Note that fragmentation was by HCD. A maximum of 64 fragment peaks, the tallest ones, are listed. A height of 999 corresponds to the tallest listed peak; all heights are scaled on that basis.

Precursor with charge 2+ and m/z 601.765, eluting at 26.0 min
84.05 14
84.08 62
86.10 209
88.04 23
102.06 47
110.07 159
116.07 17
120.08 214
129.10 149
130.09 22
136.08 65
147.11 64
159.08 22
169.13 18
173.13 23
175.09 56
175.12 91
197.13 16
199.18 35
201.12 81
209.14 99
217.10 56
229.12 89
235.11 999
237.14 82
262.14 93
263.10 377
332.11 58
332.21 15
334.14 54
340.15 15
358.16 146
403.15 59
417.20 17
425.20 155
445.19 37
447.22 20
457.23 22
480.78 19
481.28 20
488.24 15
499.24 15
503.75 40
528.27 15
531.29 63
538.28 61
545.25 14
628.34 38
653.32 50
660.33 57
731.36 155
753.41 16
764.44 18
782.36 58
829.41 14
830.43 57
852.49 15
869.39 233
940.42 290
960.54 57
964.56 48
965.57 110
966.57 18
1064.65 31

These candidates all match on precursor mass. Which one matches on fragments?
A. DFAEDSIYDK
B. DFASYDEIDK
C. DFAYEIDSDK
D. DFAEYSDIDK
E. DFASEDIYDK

It's E: DFASEDIYDK. Count the b and y ions that match: 8 for A, 7 for B, 6 for C, 6 for D and 10 for E.

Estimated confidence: 99%
Identified fragments: y1 = 147.11; y2 = 262.14; y3 = 425.20; y4 = 538.28; y5 = 653.32; y6 = 782.36; y7 = 869.39; y8 = 940.42; b2 = 263.10; b3 = 334.14; y1-H2O = 129.10; y1-NH3 = 130.09; a1 = 88.04; a2 = 235.11; int. AS = 159.08; int. DI-CO = 201.12; int. DI = 229.12; int. SED = 332.11; int. EDI-H2O = 340.15; int. EDI = 358.16; int. ASED = 403.15; int. SEDI = 445.19; imm E-H2O = 84.05; imm K-NH3 = 84.08; imm L/I = 86.10; imm E = 102.06; imm F = 120.08; imm Y = 136.08